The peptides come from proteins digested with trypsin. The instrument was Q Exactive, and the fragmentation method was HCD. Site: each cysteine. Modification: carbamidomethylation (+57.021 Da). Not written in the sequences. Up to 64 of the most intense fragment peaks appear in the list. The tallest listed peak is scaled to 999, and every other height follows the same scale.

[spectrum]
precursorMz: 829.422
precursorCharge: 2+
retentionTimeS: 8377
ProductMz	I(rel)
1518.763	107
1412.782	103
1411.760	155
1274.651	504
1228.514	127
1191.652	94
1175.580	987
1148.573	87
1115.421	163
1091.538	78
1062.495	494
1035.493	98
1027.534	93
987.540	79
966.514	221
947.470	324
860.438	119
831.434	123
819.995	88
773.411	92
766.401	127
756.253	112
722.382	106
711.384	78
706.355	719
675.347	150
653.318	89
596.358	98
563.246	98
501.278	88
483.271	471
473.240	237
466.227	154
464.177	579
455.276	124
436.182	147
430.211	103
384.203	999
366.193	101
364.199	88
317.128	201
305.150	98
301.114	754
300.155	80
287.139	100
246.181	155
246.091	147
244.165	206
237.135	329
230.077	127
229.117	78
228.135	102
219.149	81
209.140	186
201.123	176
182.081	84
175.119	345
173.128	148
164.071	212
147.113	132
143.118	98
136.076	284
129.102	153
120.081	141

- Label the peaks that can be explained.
  384.203: b3, 1175.580: y10, 706.355: y12++, 1274.651: y11, 1062.495: y9, 483.271: b4, 175.119: y1, 237.135: VH internal, 947.470: y8, 209.140: VH-CO internal, 201.123: ID-CO internal, 120.081: F immonium, 455.276: a4, 860.438: y7, 366.193: b3-H2O, 596.358: b5, 773.411: y6, 219.149: a2, 229.117: ID internal, 711.384: b6

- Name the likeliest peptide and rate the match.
  FVHVIDSSGNQLWR (prob. 90%)

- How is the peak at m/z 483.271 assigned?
  The signal at m/z 483.271 corresponds to b4, namely the first 4 residues (FVHV), charge 1+.

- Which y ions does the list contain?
  y1, y6, y7, y8, y9, y10, y11 and y12.

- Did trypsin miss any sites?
  Count: 0.